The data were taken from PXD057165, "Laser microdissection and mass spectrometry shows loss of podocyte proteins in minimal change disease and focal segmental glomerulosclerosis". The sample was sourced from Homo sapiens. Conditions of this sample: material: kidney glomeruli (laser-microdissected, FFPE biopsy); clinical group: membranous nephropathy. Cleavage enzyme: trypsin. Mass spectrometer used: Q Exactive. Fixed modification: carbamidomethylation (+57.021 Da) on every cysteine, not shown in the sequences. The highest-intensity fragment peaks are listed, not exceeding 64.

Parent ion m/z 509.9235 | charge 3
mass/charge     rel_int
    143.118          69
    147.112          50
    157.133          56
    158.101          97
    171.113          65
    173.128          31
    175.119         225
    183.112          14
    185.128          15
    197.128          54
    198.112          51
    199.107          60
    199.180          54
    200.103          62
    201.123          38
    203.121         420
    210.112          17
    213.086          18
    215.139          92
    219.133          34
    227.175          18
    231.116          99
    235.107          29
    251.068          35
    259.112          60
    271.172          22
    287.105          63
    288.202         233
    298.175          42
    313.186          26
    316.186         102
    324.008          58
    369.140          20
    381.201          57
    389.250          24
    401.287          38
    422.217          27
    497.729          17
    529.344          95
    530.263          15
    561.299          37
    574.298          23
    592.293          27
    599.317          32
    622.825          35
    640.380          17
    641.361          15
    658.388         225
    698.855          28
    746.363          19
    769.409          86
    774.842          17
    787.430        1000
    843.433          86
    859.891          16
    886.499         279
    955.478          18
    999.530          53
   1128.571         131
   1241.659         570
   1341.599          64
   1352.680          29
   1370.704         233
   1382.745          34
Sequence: (+26.02)-MELERPGGNEITR
ID confidence: 0.70
Marked peaks: 1241.659 y11+, 1370.704 y12+, 175.119 y1+, 1128.571 y10+, 843.433 y8+, 287.105 b2+, 259.112 a2+, 999.530 y9+, 1352.680 y12-H2O+, 422.217 y8++, 389.250 y3+